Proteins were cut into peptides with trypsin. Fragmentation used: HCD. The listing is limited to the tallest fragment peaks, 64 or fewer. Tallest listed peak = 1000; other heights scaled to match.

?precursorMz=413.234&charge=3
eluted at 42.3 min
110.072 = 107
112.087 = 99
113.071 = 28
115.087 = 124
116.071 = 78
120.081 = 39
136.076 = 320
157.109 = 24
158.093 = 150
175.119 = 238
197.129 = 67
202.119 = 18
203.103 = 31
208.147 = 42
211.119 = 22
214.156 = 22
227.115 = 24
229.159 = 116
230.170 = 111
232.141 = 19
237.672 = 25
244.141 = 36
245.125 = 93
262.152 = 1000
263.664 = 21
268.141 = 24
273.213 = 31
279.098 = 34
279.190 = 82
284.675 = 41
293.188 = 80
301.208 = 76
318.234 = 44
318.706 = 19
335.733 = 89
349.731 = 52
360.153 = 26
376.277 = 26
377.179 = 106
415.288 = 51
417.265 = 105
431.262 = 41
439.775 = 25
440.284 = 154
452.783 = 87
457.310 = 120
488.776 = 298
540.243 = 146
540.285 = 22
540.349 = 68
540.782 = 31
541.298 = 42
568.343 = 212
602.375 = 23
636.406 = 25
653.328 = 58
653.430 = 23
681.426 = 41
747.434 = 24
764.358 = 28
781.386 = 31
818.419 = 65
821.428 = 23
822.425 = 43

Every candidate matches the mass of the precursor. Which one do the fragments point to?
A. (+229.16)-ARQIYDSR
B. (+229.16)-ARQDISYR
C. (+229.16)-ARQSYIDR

A; (+229.16)-ARQIYDSR. How many b and y ions does each candidate match? 13 for A, 7 for B and 8 for C.

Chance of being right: 0.99
Fragment ions: 112.087 (immonium R-NH3) | 136.076 (immonium Y) | 157.109 (y1-H2O+) | 158.093 (y1-NH3+) | 175.119 (y1+) | 229.159 (b2++) | 230.170 (whole tag) | 244.141 (y2-H2O+) | 245.125 (y2-NH3+) | 262.152 (y2+) | 273.213 (a1+) | 279.098 (int YD) | 284.675 (b3-NH3++) | 293.188 (b3++) | 301.208 (b1+) | 349.731 (b4++) | 360.153 (y3-NH3+) | 377.179 (y3+) | 431.262 (b5++) | 440.284 (b2-NH3+) | 457.310 (b2+) | 488.776 (b6++) | 540.243 (y4+) | 568.343 (b3-NH3+) | 653.328 (y5+) | 681.426 (b4-NH3+) | 764.358 (y6-NH3+) | 781.386 (y6+)